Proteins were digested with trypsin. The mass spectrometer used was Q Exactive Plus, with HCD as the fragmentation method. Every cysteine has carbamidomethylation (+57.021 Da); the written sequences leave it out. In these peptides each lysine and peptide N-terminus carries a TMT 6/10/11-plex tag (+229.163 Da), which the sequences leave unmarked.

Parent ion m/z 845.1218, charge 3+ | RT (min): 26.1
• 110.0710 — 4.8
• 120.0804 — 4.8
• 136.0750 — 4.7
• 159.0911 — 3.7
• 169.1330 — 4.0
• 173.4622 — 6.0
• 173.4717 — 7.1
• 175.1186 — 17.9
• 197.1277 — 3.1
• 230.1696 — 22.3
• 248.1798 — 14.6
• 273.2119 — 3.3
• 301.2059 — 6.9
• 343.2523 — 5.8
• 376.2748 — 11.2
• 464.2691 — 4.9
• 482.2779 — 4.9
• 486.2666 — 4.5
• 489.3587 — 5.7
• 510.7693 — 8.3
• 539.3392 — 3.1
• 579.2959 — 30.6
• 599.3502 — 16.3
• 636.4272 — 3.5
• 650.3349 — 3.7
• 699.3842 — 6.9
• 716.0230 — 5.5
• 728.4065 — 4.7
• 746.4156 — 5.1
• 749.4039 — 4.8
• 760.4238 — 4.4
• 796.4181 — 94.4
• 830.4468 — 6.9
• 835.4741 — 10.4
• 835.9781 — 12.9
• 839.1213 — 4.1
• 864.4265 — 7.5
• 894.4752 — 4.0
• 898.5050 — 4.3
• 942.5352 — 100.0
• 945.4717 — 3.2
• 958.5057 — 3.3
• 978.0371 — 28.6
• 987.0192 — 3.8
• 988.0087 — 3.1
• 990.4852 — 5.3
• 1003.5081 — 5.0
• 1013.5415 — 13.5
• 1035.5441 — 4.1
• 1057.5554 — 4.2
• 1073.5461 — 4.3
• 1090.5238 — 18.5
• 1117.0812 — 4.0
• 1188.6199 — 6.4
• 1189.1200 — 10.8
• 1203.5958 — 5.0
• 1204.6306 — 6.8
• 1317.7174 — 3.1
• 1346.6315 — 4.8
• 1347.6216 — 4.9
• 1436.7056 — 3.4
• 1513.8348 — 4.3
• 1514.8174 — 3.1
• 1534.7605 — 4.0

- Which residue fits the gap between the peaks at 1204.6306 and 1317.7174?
  A residue mass of 113.0841, that of leucine or isoleucine (L/I), matches the observed gap of 113.0868.

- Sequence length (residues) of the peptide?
  It has 22 residues.

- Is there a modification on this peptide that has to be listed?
  The answer is yes: deamidation on N3.

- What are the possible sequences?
  AYN(deam)AVDRPVIFDPVGAGATTIR
Confidence in the match: 0.99

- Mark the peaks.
  120.0804 = F immonium, 136.0750 = Y immonium, 169.1330 = internal PV-CO, 175.1186 = y1, 197.1277 = internal PV, 230.1696 = cleaved tag, 273.2119 = a1, 301.2059 = b1, 464.2691 = b2, 510.7693 = b7++, 579.2959 = b3, 650.3349 = b4, 728.4065 = y8-H2O, 746.4156 = y8, 749.4039 = b5, 796.4181 = b12++, 835.4741 = y16++, 835.9781 = y16++ isotope, 839.1213 = prec-H2O+++, 864.4265 = b6, 894.4752 = b14++, 942.5352 = y10, 958.5057 = b16++, 978.0371 = y19++, 987.0192 = b17++, 1003.5081 = b7-NH3, 1013.5415 = b18-H2O++, 1035.5441 = y20++, 1057.5554 = y11, 1117.0812 = y21++, 1204.6306 = y12, 1317.7174 = y13, 1513.8348 = y15

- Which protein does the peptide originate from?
  Thiamine biosynthetic bifunctional enzyme-like protein (CTHT_0024040, G0S545, Chaetomium thermophilum), residues 346 to 367.

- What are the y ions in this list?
  y1, y8, y10, y11, y12, y13, y15, y16, y19, y20 and y21.

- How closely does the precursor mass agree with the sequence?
  m/z (calc) = 845.1253; error = -4.1 ppm.